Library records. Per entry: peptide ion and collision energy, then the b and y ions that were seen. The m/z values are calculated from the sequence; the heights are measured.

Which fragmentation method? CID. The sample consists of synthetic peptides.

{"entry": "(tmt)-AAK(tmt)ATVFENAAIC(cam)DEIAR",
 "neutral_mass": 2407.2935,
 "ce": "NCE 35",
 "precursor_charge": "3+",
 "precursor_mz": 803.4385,
 "mz": [301.21, 359.24, 365.25, 372.24, 400.77, 438.72, 451.30, 488.28, 500.83, 574.37, 603.31, 638.89, 695.91, 704.83, 729.50, 731.43, 754.36, 763.34, 766.95, 823.49, 876.42, 901.59, 903.50, 947.46, 961.02, 1000.66, 1018.50, 1019.04, 1025.54, 1054.55, 1082.08, 1117.60, 1132.54, 1147.72, 1261.58, 1276.77, 1390.81, 1408.65, 1461.85, 1507.72, 1532.88, 1608.77, 1679.81],
 "intensity": [4, 9, 8, 2, 12, 2, 43, 41, 52, 39, 8, 65, 96, 4, 5, 100, 3, 37, 98, 27, 34, 6, 7, 41, 46, 8, 23, 17, 23, 13, 5, 18, 26, 4, 13, 4, 2, 15, 2, 4, 2, 2, 2],
 "ann": ["b1", "y3", "b3++", "b2", "b4++", "y7++", "b5++", "y4", "b6++", "b7++", "y5", "b8++", "b9++", "y12++", "b3", "b10++", "y13++", "y6", "b11++", "b12++", "y7", "b5", "b13++", "y8", "b14++", "b6", "y9", "y16++", "b15++", "y17++", "b16++", "b17++", "y10", "b7", "y11", "b8", "b9", "y12", "b10", "y13", "b11", "y14", "y15"]}

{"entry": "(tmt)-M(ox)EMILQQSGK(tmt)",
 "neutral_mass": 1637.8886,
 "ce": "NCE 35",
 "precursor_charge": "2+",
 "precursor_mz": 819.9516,
 "mz": [520.33, 648.39, 750.37, 776.45, 889.53],
 "intensity": [50, 50, 50, 100, 100],
 "ann": ["y3", "y4", "b4", "y5", "y6"]}

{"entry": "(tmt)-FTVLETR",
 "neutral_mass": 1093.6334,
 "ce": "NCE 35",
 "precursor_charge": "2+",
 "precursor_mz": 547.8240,
 "mz": [175.12, 259.65, 276.17, 377.24, 405.21, 478.29, 518.29, 577.35, 617.36, 690.44, 718.41, 819.48, 920.53],
 "intensity": [6, 8, 88, 8, 1, 9, 3, 21, 4, 32, 15, 100, 9],
 "ann": ["y1", "y4++", "y2", "b1", "y3", "b2", "y4", "b3", "y5", "b4", "y6", "b5", "b6"]}

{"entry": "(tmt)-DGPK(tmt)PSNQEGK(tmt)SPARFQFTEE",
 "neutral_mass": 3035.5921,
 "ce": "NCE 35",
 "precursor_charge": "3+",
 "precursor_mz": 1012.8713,
 "mz": [345.20, 706.38, 784.92, 813.43, 856.53, 877.95, 913.52, 956.45, 999.00, 1041.08, 1091.04, 1124.54, 1211.57, 1256.70, 1269.67, 1282.72, 1318.20, 1346.71, 1411.76, 1625.85],
 "intensity": [25, 5, 10, 25, 10, 15, 10, 15, 5, 5, 40, 15, 10, 5, 25, 5, 10, 100, 15, 5],
 "ann": ["b1", "b9++", "y11++", "y12++", "b4", "y13++", "b11++", "y7", "y15++", "b14++", "y17++", "y9", "y10", "b17++", "y18++", "b8", "y19++", "y20++", "b9", "y12"]}